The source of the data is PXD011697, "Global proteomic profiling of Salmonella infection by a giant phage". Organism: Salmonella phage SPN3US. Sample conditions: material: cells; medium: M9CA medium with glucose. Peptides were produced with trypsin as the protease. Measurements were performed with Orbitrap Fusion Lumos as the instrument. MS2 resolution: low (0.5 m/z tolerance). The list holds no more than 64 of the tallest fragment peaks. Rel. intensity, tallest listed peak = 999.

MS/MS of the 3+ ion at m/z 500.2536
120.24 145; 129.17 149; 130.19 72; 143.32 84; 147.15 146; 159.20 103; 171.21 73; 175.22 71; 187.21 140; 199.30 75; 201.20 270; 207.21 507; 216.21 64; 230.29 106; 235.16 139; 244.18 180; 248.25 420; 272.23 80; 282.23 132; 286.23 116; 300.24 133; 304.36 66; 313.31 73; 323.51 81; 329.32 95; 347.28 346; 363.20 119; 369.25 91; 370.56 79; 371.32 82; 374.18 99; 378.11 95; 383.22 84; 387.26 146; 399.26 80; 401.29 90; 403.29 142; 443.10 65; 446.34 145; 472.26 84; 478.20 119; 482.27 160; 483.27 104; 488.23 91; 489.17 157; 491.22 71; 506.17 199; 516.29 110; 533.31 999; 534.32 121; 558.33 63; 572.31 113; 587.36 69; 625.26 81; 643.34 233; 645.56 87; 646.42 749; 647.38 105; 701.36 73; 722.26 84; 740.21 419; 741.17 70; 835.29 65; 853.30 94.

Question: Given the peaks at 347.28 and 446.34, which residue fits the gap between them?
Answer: Here the gap is 99.06, a match for valine (V) with its residue mass of 99.07.

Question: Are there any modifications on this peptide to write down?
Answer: The answer is yes: oxidation on M5.

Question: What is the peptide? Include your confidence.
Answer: SFQDM(ox)DLISVVTK
Certainty: 0.99
Could also be: none in contention

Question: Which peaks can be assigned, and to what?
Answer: 147.15: y1; 248.25: y2; 347.28: y3; 446.34: y4; 533.31: y5; 646.42: y6; 235.16: b2; 363.20: b3; 478.20: b4; 625.26: b5; 740.21: b6; 853.30: b7; 129.17: y1-H2O; 516.29: y5-NH3; 722.26: b6-H2O; 835.29: b7-H2O; 207.21: a2; 120.24: immonium F; 534.32: y5 isotope; 647.38: y6 isotope; 741.17: b6 isotope